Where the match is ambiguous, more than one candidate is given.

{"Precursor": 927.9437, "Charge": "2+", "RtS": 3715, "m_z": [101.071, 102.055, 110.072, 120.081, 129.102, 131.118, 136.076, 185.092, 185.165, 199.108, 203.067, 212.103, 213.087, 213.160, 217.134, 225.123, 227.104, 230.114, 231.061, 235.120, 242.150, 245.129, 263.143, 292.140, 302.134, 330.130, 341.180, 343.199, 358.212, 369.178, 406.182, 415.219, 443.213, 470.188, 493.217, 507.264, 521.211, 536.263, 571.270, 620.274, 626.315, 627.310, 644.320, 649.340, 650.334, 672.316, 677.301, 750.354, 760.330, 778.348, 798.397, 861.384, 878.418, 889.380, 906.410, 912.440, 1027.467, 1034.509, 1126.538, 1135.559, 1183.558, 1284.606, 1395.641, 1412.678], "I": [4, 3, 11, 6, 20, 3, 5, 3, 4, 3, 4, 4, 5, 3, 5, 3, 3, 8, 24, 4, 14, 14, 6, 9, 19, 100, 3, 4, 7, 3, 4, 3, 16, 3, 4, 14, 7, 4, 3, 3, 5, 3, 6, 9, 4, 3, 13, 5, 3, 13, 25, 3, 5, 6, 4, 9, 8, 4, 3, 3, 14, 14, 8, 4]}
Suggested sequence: DDVIQTGVDNPGHPFIM (very high)
Modifications: none; Molecular formula: C81H123N21O27S; Monoisotopic mass: 1853.8618 Da; Error: +6.0 ppm; Explained intensity: 72%; Bonds covered: 12 of 16; Residues whose order the peaks leave open: P11-G12, P14-F15, I16-M17
Ions assigned:
101.071: imm Q
110.072: imm H
120.081: imm F
185.165: int VI-CO
203.067: a2
212.103: int NP
213.160: int VI
217.134: int PF-CO
230.114: int QT
231.061: b2
235.120: int HP
242.150: int IQ
245.129: int PF
263.143: y2
292.140: int PGH
302.134: a3
330.130: b3
343.199: int IQT
358.212: int PFI
406.182: int NPGH
415.219: a4
443.213: b4
507.264: y4
536.263: int PGHPF
571.270: b5
644.320: y5
672.316: b6
798.397: y7
912.440: y8
1027.467: y9
1126.538: y10
1183.558: y11
1284.606: y12
1395.641: y13-NH3

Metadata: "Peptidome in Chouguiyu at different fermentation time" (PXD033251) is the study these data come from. Sample organism: Siniperca chuatsi. The study profiles the peptidome of Chouguiyu, a traditional fermented mandarin fish, after 0, 4 and 8 days of fermentation, with three samples per time point. It aims to identify ACE inhibitory peptides, their precursor proteins, and the microbes whose proteases may form them. The sample: material: fermented fish (Chouguiyu); treatment: spontaneous fermentation; time: 8 days fermentation; extract: peptide extract (0.01 M HCl, ethanol deproteinised). Measurement was carried out with no protease digestion. Acquisition details: instrument Q Exactive HF, fragmentation HCD.